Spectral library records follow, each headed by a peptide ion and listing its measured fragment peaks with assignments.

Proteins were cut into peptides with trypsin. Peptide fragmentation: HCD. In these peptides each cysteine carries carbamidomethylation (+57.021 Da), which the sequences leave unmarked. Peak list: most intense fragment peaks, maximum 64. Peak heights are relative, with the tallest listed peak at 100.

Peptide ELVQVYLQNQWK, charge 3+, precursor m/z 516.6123
147.113/25 [y1]
159.092/29 [imm(W)]
182.128/15
183.113/7
193.097/8
197.128/38
200.140/28 [internal VQ-CO]
201.123/14
211.108/14
215.138/48 [a2]
225.124/16 [b2-H2O]
226.082/21
228.134/100 [internal VQ]
235.144/7 [internal VY-CO]
242.149/20 [internal LQ]
243.109/47 [internal QN]
243.134/41 [b2]
249.159/22 [internal YL-CO]
263.138/6 [internal VY]
277.155/6 [internal YL]
288.171/7
296.198/23
297.133/7
324.192/45 [b3-H2O]
327.203/22 [internal VQV]
333.192/67 [y2]
341.219/30 [internal LVQ]
342.204/23 [b3]
343.174/7
354.139/25
357.179/7
371.168/17 [internal QNQ]
374.173/6
374.239/6
391.198/6 [internal QVY]
406.196/14
429.188/15 [internal NQW]
443.236/11
444.225/26 [y3-NH3]
452.251/57 [b4-H2O]
461.251/16 [y3]
470.261/61 [b4]
540.224/6
541.237/7
541.329/7
551.319/36 [b5-H2O]
558.265/25 [y4-NH3]
569.330/39 [b5]
575.293/85 [y4]
595.313/13
669.305/17
685.343/25
686.327/81 [y5-NH3]
701.461/6
703.351/70 [y5]
781.399/6
799.406/18 [y6-NH3]
814.533/8
816.435/80 [y6]
828.417/6
962.469/15 [y7-NH3]
979.498/37 [y7]
980.487/27
1078.562/8 [y8]
ID confidence: 99%

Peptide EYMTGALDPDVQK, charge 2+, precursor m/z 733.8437
145.097/4
147.113/6 [y1]
173.129/4
175.119/6
178.050/5
183.114/4
205.100/4 [internal MT-CO]
213.087/6 [internal DP]
215.102/5 [internal DV]
226.117/6
228.134/6 [internal VQ]
230.112/5 [internal TGA]
230.150/4
233.095/5 [internal MT]
244.092/13
247.107/8
254.153/4
258.143/7 [y2-NH3]
265.118/52 [a2]
272.127/13
275.103/6 [b2-H2O]
275.172/16 [y2]
293.113/34 [b2]
297.155/5
328.113/4 [internal DPD]
343.161/14 [internal DVQ]
346.122/4
351.200/6
374.238/8 [y3]
376.193/7
406.144/14 [b3-H2O]
440.214/8 [internal PDVQ]
458.222/4
466.230/5
489.185/5
489.270/7 [y4]
490.239/17
510.263/5
546.202/8
571.259/4
576.284/6
586.319/100 [y5]
589.305/22
640.319/14
648.828/30
665.202/6
673.322/6
701.349/17 [y6]
704.331/35
724.352/4
786.407/8
803.393/25
814.431/8 [y7]
821.371/8
838.394/5
885.475/22 [y8]
942.493/33 [y9]
943.484/13
952.447/15
1043.534/26 [y10]
1071.545/28
1123.521/5
1195.567/6
1199.588/6
ID confidence: 99%